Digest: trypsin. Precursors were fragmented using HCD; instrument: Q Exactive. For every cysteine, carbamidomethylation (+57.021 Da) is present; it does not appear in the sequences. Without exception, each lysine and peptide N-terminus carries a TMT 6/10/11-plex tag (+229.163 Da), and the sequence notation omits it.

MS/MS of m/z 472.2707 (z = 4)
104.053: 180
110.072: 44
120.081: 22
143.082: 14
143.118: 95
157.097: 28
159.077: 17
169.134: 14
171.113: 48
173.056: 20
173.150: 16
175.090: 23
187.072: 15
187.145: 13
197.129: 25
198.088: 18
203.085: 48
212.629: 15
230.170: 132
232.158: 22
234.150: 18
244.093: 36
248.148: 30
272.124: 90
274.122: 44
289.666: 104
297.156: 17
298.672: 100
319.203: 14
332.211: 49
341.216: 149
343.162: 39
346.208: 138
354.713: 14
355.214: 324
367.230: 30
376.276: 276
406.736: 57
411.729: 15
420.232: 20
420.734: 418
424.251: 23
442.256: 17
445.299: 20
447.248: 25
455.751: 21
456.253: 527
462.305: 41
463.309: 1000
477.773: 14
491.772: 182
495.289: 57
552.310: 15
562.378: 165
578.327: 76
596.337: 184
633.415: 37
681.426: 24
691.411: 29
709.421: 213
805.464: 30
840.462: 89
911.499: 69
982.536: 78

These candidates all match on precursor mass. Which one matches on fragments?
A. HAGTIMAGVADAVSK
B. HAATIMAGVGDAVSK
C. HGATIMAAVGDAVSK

Which one? C, HGATIMAAVGDAVSK. Totals of matched b and y ions: 16 for A, 9 for B and 21 for C.

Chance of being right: 99%
Fragment assignments:
mz,ion
104.053,immonium M
110.072,immonium H
143.082,internal AA
143.118,internal AV-CO
157.097,internal VG
159.077,internal DA-CO
171.113,internal AV
173.056,internal GD
175.090,internal MA-CO
187.072,internal DA
203.085,internal MA
212.629,b2++
230.170,whole tag
232.158,y2++
244.093,internal GDA
248.148,b3++
272.124,internal VGD
274.122,internal MAA
289.666,b4-H2O++
298.672,b4++
343.162,internal AVGD
346.208,b5-H2O++
355.214,b5++
367.230,b1
376.276,y1
411.729,b6-H2O++
420.734,b6++
424.251,b2
445.299,y2-H2O
447.248,b7-H2O++
456.253,b7++
463.309,y2
491.772,b8++
495.289,b3
562.378,y3
578.327,b4-H2O
596.337,b4
633.415,y4
681.426,a5
691.411,b5-H2O
709.421,b5
805.464,y6
840.462,b6
911.499,b7
982.536,b8